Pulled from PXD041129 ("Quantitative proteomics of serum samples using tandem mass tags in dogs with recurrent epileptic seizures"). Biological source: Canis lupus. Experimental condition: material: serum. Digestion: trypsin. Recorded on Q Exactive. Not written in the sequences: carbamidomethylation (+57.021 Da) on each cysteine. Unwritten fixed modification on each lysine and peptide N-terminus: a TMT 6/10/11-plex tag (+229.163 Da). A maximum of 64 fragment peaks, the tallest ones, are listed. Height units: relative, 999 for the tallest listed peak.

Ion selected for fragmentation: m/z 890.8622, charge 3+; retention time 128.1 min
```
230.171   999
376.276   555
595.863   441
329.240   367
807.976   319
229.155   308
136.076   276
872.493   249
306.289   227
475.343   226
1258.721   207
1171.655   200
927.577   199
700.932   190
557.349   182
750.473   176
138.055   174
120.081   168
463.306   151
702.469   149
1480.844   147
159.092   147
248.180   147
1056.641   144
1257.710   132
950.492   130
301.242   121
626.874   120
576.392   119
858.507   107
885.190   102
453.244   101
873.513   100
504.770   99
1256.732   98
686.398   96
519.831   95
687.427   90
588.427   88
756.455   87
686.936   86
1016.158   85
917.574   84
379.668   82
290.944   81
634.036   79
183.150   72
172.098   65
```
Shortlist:
* VLDEFKPLVDEPQNLVK	0.99
Chemical formula: C115[13C]12H207N24[15N]3O34
Intensity explained: 60%
Precursor neutral mass: 2669.565 Da
Stretches of unproven order: L2-D3, F5-K6, P7-L8, P12-Q13
Annotated peaks:
376.276 → y1
475.343 → y2
588.427 → y3
702.469 → y4
927.577 → y6
1056.641 → y7
1171.655 → y8
1480.844 → y11
329.240 → b1
557.349 → b3
686.398 → b4
595.863 → b6++
700.932 → b8++
750.473 → b9++
807.976 → b10++
872.493 → b11++
301.242 → a1
885.190 → prec-NH3+++
453.244 → internal PQNL
120.081 → imm(F)
230.171 → tag ion